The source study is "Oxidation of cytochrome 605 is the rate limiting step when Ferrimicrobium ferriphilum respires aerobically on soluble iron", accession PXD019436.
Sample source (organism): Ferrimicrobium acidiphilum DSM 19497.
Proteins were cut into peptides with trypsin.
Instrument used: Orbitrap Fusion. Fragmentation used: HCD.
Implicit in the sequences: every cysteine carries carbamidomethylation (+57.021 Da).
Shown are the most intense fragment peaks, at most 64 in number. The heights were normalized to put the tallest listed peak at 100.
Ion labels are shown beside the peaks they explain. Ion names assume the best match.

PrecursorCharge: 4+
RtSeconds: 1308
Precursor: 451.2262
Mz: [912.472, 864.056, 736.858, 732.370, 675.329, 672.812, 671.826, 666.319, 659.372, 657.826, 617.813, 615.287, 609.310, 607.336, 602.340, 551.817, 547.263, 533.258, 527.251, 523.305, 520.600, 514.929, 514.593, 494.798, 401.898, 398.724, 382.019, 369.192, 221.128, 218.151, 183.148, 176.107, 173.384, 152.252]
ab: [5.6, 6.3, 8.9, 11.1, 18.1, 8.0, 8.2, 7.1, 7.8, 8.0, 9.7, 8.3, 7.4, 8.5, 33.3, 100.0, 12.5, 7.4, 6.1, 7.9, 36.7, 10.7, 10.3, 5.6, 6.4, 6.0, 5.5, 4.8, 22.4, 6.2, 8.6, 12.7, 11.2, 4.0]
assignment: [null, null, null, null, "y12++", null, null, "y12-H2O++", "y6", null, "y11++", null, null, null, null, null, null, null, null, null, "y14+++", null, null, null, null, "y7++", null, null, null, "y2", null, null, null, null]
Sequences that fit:
1. GANPIDHSVDHQEALAK (fairly high)
Precursor error: +0.1 ppm
Share of listed intensity explained: 21%
Bonds covered: 6 of 16
Protein's organism: Ferrimicrobium acidiphilum
Measured neutral mass: 1800.876 Da
Cleavage: one end was not made by the enzyme
Order taken from the database: G1-N3, P4-I5, H7-D10, Q12-L15, A16-K17